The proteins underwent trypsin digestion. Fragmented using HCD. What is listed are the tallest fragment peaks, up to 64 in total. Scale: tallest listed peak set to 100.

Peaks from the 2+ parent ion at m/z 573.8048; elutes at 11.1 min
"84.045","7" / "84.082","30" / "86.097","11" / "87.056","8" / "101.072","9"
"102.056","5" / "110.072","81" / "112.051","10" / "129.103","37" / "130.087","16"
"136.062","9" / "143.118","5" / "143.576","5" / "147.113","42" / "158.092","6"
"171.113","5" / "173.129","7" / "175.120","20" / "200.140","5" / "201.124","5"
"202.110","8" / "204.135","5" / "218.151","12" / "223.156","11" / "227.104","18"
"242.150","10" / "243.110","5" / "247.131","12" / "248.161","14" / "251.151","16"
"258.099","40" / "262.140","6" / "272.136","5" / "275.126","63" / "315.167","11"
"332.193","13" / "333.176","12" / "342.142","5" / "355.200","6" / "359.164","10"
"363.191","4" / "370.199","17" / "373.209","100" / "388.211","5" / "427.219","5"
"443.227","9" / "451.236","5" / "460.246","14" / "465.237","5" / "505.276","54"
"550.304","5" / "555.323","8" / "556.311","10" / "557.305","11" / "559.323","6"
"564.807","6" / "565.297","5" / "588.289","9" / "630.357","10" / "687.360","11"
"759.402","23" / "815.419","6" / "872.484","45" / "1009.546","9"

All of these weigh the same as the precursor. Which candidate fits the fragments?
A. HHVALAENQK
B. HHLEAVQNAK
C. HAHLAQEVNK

Answer: B (HHLEAVQNAK).

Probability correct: 0.99
Matched peaks: 147.113 -> y(1); 218.151 -> y(2); 332.193 -> y(3); 559.323 -> y(5); 630.357 -> y(6); 759.402 -> y(7); 872.484 -> y(8); 1009.546 -> y(9); 505.276 -> y(9)^2; 275.126 -> b(2); 388.211 -> b(3); 588.289 -> b(5); 687.360 -> b(6); 815.419 -> b(7); 465.237 -> b(8)^2; 129.103 -> y(1)-H2O; 130.087 -> y(1)-NH3; 200.140 -> y(2)-H2O; 201.124 -> y(2)-NH3; 315.167 -> y(3)-NH3; 443.227 -> y(4)-NH3; 370.199 -> b(3)-H2O; 247.131 -> a(2); 565.297 -> precursor-NH3^2; 143.118 -> int AV-CO; 171.113 -> int AV; 223.156 -> int HL-CO; 243.110 -> int QN; 251.151 -> int HL; 84.045 -> imm(E-H2O); 84.082 -> imm(K-NH3); 86.097 -> imm(L/I); 87.056 -> imm(N); 101.072 -> imm(Q); 102.056 -> imm(E); 110.072 -> imm(H)